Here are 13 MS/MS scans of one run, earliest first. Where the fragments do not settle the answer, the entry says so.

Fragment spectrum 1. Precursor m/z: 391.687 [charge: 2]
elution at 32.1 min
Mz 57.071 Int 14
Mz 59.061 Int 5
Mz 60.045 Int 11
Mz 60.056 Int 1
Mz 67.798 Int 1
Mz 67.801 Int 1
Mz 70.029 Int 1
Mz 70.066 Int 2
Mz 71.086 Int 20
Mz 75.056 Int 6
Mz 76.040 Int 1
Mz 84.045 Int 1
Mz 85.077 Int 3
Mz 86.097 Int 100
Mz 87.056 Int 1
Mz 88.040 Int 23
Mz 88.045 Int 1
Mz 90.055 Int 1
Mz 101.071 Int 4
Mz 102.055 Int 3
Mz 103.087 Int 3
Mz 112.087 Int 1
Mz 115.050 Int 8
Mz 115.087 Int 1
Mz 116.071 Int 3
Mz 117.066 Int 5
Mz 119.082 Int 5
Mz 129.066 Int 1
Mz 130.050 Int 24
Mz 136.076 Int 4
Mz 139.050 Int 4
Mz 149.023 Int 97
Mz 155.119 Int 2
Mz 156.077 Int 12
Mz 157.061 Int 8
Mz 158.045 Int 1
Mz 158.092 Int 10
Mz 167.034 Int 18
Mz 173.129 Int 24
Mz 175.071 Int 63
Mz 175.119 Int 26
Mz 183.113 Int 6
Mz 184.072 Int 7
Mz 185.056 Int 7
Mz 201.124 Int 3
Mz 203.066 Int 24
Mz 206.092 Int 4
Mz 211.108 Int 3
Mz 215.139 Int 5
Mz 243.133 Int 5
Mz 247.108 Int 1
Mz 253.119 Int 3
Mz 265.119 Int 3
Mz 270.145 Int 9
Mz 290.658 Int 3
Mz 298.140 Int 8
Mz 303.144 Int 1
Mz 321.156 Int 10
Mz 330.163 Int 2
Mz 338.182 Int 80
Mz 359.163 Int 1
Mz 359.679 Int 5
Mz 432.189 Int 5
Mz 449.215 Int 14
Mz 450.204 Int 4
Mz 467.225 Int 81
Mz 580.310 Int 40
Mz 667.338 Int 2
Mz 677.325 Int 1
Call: unknown

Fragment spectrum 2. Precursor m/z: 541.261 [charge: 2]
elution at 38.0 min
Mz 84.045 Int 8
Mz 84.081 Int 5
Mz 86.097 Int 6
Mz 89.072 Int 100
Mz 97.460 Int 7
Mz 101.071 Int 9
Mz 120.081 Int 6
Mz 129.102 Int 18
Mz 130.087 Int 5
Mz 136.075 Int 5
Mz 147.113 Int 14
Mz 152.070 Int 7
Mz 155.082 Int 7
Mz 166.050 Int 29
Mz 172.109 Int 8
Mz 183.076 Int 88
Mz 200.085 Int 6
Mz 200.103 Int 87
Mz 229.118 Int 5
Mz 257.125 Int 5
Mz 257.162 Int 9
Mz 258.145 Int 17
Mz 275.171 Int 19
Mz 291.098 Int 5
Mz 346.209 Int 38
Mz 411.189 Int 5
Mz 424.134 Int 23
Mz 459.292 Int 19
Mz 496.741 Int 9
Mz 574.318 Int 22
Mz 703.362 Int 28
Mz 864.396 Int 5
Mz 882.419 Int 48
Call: no confident match

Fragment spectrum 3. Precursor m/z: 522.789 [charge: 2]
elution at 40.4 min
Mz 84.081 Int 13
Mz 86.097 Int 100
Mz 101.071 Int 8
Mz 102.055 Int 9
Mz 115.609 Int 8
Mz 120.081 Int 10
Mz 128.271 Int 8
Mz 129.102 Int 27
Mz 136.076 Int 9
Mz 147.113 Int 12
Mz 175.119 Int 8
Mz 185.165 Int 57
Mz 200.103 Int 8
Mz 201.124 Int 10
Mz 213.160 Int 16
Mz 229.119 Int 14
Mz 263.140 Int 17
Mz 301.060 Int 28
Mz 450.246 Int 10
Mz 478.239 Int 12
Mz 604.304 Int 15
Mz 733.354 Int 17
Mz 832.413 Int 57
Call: unknown

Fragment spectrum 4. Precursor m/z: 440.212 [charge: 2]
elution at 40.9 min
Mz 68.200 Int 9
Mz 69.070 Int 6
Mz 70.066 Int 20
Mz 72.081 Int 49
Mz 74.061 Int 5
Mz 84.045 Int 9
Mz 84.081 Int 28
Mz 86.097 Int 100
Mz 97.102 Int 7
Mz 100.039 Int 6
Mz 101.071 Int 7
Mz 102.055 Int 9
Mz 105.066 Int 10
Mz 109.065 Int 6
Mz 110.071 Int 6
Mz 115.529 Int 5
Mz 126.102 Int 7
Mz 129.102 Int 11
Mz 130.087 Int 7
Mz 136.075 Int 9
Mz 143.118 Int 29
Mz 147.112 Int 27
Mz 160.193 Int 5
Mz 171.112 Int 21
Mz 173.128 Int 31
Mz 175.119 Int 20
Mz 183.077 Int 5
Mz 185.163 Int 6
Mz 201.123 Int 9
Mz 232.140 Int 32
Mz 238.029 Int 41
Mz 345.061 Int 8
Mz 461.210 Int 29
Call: none found

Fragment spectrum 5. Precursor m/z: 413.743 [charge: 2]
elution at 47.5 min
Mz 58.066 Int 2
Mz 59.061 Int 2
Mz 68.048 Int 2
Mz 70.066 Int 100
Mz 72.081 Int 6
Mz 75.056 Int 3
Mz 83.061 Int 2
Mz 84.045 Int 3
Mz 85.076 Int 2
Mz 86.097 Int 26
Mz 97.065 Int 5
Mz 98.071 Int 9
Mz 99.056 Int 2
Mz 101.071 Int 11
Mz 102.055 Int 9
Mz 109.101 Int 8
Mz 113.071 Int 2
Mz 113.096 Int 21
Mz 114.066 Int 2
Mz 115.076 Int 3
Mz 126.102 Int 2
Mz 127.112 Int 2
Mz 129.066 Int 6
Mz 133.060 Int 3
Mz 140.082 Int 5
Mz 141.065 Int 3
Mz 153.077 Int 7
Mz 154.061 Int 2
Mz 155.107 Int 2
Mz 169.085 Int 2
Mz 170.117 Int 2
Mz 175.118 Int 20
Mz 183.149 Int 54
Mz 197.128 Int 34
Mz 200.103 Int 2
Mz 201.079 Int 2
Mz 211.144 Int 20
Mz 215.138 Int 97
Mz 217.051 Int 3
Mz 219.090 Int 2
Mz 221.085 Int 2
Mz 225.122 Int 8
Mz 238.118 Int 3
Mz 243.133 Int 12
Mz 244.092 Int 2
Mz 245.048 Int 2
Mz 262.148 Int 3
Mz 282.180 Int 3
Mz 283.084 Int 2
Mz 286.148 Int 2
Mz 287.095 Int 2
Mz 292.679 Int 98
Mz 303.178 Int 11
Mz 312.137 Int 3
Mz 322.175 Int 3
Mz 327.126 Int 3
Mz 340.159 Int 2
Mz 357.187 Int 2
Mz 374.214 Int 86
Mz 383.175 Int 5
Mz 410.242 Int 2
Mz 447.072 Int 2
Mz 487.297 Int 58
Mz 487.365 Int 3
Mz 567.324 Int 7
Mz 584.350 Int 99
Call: ELPLAQR
Estimated confidence: 85%
Not ruled out: something unlisted - 15%
Organism: Chlamydomonas reinhardtii
Annotated peaks:
70.07 Imm-P
584.35 y5+
292.68 y5++
215.14 a2+
374.21 y3+
487.30 y4+
183.15 int(LP-CO)
86.10 Imm-L/I
175.12 y1+
211.14 int(LP)
243.13 b2+
101.07 Imm-Q
303.18 y2+
102.06 a1+
225.12 b2-H2O+
567.32 y5-NH3+
322.18 b3-H2O+
84.05 Imm-E-H2O
282.18 int(PLA)
286.15 y2-NH3+
200.10 int(AQ)
357.19 y3-NH3+

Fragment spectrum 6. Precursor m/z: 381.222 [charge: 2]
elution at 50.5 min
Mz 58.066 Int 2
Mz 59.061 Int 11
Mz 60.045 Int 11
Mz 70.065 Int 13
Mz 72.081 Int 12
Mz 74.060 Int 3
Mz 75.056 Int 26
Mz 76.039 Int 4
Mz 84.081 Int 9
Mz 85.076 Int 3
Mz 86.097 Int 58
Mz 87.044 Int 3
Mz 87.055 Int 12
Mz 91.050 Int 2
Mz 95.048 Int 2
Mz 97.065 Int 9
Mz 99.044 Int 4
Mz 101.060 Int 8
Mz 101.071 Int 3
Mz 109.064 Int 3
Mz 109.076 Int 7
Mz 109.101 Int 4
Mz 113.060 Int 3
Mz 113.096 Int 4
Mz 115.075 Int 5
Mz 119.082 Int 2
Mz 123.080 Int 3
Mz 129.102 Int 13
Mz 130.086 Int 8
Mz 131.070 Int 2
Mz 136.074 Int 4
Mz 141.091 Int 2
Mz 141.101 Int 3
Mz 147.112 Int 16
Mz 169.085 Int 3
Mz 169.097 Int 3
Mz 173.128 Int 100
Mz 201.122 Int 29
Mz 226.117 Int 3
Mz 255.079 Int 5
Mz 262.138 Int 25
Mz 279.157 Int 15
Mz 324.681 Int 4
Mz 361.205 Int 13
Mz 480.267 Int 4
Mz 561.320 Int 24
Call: no confident match

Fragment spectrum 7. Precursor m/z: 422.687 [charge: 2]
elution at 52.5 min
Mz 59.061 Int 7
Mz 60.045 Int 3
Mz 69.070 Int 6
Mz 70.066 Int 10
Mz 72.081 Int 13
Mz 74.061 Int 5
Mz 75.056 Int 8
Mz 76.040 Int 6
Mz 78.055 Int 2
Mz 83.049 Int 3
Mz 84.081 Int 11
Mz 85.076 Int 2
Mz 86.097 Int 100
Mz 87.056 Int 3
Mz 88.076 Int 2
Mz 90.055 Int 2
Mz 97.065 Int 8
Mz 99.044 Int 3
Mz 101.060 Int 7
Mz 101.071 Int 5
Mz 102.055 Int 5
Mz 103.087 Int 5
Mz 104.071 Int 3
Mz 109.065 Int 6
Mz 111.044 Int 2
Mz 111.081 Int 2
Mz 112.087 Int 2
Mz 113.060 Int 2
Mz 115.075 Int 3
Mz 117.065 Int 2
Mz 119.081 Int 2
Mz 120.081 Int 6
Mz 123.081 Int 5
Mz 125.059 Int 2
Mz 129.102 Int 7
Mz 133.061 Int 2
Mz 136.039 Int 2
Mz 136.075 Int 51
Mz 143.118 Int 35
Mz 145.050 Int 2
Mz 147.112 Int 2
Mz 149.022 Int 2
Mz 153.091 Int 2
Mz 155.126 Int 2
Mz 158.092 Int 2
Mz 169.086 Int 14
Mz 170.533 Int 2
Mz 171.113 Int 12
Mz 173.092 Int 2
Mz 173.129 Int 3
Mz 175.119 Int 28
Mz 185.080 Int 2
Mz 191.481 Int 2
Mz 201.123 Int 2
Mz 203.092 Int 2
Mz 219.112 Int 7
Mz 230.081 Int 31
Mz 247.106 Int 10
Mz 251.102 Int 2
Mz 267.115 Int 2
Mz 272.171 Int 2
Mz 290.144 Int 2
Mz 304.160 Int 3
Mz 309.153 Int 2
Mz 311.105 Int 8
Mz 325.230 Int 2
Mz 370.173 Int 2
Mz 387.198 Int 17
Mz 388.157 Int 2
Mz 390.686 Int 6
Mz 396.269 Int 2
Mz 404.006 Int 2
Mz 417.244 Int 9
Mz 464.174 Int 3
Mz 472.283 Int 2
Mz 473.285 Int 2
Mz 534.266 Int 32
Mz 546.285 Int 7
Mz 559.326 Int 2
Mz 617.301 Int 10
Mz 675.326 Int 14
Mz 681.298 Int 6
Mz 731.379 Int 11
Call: no reliable match

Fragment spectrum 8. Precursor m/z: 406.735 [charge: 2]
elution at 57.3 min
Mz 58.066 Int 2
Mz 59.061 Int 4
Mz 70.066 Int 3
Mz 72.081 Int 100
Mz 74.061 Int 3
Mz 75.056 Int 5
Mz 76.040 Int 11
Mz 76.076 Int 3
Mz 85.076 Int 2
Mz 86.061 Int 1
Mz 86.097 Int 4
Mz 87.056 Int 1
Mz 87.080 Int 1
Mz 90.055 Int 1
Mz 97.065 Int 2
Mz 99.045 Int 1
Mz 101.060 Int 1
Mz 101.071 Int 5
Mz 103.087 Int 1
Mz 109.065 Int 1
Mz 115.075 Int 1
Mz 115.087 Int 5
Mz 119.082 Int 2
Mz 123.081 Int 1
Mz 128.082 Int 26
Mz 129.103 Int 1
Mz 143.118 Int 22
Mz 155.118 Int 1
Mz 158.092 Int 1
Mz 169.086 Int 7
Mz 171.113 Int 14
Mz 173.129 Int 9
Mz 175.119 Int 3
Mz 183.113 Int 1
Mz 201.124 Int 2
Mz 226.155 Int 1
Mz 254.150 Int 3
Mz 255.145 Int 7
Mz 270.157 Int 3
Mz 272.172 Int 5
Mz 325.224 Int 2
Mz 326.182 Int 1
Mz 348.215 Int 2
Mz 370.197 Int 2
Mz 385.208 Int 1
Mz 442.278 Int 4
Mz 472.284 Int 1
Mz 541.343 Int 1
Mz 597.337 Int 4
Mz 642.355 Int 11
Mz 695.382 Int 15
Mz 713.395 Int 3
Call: unassigned

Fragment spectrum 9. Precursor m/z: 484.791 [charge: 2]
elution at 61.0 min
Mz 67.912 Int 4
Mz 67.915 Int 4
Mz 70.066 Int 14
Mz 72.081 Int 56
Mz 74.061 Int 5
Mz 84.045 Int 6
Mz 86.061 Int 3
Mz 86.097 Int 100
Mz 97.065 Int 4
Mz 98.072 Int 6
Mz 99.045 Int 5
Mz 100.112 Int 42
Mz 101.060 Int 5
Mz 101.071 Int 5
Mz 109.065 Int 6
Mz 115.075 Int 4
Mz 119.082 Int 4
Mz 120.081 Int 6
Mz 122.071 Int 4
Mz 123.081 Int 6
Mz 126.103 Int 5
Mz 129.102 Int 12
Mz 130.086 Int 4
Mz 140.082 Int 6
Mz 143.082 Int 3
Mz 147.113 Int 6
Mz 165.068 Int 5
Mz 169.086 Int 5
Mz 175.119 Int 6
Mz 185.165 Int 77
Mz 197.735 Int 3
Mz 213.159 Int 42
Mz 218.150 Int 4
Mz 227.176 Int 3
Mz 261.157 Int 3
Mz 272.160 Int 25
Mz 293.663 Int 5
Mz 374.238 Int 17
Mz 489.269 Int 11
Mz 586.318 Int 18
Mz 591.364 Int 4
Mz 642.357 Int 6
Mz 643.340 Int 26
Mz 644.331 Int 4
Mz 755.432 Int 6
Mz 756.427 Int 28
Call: no peptide assigned

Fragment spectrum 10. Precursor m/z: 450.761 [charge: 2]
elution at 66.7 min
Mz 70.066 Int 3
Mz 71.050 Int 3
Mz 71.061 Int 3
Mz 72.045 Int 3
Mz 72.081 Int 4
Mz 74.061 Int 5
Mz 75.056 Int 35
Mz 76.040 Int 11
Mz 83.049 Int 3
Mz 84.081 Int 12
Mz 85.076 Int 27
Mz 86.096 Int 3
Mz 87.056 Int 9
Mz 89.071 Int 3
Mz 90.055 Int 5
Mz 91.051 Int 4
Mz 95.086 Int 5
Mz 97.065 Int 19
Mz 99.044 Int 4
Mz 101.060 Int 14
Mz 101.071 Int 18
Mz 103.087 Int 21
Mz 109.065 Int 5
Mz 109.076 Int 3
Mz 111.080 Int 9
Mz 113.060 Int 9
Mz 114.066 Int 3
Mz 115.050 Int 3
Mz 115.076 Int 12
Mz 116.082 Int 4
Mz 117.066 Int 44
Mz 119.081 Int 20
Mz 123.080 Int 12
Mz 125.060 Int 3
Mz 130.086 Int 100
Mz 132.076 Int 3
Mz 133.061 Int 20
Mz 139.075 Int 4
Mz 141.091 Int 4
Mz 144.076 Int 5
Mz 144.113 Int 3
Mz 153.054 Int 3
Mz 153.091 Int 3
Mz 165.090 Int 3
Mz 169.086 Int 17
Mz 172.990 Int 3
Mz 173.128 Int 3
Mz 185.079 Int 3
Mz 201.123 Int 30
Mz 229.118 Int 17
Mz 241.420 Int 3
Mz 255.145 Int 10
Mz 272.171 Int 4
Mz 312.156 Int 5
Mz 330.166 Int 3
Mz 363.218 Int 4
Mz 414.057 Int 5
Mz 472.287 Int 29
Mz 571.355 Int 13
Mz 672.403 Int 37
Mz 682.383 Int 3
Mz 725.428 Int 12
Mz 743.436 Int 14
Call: unidentified

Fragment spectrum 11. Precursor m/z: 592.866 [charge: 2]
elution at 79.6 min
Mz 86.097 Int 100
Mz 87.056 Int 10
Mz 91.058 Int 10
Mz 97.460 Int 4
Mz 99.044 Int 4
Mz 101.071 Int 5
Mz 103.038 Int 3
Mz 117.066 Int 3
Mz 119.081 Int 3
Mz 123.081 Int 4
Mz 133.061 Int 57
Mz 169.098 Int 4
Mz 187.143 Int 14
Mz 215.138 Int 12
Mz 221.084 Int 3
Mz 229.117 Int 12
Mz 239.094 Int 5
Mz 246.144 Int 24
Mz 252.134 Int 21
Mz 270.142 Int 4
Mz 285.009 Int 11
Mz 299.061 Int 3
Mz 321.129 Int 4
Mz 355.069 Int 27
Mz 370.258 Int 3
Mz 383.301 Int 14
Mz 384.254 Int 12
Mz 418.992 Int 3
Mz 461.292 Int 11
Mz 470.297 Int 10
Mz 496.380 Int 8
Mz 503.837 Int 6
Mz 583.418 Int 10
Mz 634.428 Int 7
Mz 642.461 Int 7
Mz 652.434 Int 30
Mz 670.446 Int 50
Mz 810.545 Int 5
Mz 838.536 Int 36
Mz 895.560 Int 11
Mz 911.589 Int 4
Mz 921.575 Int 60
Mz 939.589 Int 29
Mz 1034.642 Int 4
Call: none found

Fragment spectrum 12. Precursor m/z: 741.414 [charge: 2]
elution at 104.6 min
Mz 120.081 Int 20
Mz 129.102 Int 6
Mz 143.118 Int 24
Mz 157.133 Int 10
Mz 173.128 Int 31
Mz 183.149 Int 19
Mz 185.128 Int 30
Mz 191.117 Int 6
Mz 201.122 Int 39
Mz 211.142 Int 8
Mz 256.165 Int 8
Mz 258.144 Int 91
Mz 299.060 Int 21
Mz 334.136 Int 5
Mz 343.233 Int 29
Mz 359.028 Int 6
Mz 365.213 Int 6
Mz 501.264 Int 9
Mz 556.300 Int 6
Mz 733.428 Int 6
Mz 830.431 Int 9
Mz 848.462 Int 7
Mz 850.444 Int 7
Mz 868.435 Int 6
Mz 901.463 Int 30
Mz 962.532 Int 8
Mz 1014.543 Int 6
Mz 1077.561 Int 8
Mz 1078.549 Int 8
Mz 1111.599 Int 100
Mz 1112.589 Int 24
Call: not identified

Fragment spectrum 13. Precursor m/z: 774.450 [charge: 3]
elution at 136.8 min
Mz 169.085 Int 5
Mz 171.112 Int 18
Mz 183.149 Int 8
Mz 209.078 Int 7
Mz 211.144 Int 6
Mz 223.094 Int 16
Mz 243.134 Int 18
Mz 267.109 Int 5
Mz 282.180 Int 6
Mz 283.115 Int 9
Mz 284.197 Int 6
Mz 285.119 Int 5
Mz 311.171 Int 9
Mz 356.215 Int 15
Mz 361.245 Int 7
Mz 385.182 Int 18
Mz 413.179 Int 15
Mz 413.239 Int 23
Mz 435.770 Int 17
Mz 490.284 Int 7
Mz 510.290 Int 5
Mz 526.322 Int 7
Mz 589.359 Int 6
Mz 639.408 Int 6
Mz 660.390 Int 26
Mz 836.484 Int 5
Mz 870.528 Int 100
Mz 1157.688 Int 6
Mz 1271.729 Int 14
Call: unassigned

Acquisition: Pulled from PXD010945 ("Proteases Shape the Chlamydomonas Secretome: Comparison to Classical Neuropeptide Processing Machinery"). The sample analysed here came from Chlamydomonas reinhardtii. Sample details: material: soluble secretome of mating gametes; extract: SDS-PAGE gel slice, tryptic digest. For digestion, trypsin was used. Recorded on Orbitrap Fusion.